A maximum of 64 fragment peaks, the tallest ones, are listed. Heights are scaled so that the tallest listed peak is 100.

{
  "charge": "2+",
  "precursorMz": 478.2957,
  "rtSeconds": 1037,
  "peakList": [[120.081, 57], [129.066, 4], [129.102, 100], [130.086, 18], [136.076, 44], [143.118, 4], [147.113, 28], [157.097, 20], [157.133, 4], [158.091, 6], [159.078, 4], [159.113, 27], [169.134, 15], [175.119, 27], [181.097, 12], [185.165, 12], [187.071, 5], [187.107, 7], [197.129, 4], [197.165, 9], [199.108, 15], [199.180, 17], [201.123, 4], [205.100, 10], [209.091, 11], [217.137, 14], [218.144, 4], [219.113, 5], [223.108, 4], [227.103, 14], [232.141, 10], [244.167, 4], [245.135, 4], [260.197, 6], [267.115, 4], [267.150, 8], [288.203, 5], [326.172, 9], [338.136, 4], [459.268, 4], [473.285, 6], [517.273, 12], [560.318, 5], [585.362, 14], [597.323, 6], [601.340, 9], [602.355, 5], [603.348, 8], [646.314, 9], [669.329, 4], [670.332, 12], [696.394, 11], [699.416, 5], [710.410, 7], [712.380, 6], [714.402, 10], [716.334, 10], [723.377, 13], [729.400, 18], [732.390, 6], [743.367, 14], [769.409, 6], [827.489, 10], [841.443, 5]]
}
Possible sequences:
* KIEPEVLK	0.90
Chemical formula: C44H78N10O13 | Precursor mass error: +1.9 ppm | Cleavages seen: 6 of 7 | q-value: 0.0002 | Order not shown by the fragments: P4-E5
Identified fragments:
y1: 147.113
y2: 260.197
y5: 585.362
y6: 714.402
y7: 827.489
b5: 597.323
b6: 696.394
y1-18: 129.102
y1-17: 130.086

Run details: Proteolysis was carried out with trypsin. Instrument used: Q Exactive HF. Fragmentation used: HCD.